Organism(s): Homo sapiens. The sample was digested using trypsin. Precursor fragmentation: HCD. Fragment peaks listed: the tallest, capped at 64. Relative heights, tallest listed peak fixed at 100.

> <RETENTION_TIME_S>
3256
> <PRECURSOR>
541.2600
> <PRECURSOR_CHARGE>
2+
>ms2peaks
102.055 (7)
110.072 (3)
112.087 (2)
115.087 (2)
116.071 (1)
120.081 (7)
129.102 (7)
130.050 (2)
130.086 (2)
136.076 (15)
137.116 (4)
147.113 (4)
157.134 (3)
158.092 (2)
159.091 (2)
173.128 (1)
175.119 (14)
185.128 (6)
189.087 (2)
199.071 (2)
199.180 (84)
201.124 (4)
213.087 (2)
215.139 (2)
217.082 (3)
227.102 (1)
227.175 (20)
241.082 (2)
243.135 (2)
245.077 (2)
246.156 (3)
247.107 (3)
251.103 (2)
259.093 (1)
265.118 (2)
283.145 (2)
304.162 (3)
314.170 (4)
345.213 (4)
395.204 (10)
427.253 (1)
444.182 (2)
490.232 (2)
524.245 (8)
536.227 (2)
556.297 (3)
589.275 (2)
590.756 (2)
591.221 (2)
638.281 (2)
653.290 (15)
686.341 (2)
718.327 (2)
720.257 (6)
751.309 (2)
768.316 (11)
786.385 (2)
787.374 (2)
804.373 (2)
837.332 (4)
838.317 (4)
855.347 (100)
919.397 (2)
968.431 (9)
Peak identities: [(102.06, "immonium E"), (112.09, "immonium R-NH3"), (136.08, "immonium Y"), (158.09, "y(1)-NH3"), (173.13, "internal-IS-CO"), (175.12, "y(1)"), (199.18, "a(2)"), (201.12, "internal-IS"), (217.08, "internal-N[+0.9840]E-CO"), (227.18, "b(2)"), (241.08, "internal-EE-H2O"), (245.08, "internal-N[+0.9840]E"), (259.09, "internal-EE"), (395.20, "y(3)"), (524.25, "y(4)"), (653.29, "y(5)"), (768.32, "y(6)"), (837.33, "y(7)-H2O"), (838.32, "y(7)-NH3"), (855.35, "y(7)"), (968.43, "y(8)")]
Potential peptides:
1) IISN[+0.9840]EEGYR - confident, 99%
Modifications: deamidation on N4
Chemical formula: C46H72N12O18
Matched intensity: 74%
Backbone bonds with an ion: 7 of 8
Protein's organism: Homo sapiens
Order not shown by the fragments: G7-Y8